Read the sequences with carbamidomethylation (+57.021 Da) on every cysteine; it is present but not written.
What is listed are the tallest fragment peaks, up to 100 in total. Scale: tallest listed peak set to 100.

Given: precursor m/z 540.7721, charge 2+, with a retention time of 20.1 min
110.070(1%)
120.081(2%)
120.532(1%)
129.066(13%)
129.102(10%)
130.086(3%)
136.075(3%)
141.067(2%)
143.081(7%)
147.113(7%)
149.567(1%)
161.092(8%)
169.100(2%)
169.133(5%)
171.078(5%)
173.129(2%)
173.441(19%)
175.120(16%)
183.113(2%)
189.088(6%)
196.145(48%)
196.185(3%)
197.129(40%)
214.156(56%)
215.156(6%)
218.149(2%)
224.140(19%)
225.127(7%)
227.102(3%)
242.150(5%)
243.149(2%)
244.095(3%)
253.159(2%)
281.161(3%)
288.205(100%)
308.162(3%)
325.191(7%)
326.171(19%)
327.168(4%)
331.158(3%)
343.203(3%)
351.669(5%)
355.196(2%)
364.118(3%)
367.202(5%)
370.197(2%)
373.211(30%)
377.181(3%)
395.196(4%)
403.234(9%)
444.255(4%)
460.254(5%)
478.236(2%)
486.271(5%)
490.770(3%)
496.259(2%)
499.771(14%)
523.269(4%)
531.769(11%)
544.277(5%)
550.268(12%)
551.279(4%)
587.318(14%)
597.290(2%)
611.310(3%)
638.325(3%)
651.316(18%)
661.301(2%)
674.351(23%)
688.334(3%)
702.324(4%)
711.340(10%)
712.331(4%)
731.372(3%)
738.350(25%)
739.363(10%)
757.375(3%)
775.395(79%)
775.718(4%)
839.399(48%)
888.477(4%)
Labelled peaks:
161.092	internal TS-CO
171.078	internal TS-H2O
175.120	y1
189.088	internal TS
214.156	a2
215.156	a2 isotope
224.140	b2-H2O
225.127	b2-NH3
242.150	b2
288.205	y2
325.191	b3-H2O
326.171	b3-NH3
343.203	b3
364.118	internal TM(+15.99)D
403.234	y3
486.271	y4-CH4SO
531.769	p-H2O++
550.268	y4
587.318	y5-CH4SO
651.316	y5
674.351	y6-CH4SO
738.350	y6
775.395	y7-CH4SO
839.399	y7
Possible identities: {"QITSTM(+15.99)DIR": 0.99}
Explained intensity: 59%
Backbone bonds with an ion: 7 of 8
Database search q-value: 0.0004
Protein match: Uncharacterized protein (HMPREF0397_0092, D5RA57)
Residues: 67-75
Residues whose order the peaks leave open: Q1-I2

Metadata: The biological source of the sample is Fusobacterium nucleatum subsp. nucleatum ATCC 23726. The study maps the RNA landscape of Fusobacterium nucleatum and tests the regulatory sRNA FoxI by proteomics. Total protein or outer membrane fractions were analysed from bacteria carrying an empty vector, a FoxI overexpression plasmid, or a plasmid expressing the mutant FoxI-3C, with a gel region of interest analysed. Sample details: strain: ATCC 23726. Protein digestion was performed with trypsin. Which instrument and fragmentation? Orbitrap Fusion and HCD.